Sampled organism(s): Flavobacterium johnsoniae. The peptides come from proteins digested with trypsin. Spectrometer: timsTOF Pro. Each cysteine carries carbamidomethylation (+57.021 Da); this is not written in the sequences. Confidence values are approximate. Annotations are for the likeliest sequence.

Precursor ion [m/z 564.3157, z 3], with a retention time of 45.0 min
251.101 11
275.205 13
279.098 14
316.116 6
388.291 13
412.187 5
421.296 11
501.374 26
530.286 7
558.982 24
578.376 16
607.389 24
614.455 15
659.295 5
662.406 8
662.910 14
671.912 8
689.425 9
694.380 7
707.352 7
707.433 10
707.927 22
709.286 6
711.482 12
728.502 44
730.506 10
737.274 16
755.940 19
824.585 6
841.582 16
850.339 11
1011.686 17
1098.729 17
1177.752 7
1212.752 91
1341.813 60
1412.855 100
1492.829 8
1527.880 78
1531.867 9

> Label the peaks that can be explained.
a2 (251.101); y2 (275.205); b2 (279.098); int. DAE (316.116); y3 (388.291); y7++ (421.296); y4 (501.374); y11++ (578.376); y5 (614.455); y13-H2O++ (662.406); y6-NH3 (711.482); y6 (728.502); b8 (737.274); y15-NH3++ (755.940); y7 (841.582); y9 (1011.686); y10 (1098.729); y12 (1212.752); y13 (1341.813); y14 (1412.855); y15 (1527.880)

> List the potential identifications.
YDAEGGSGIINIILKK
Posterior probability: 0.99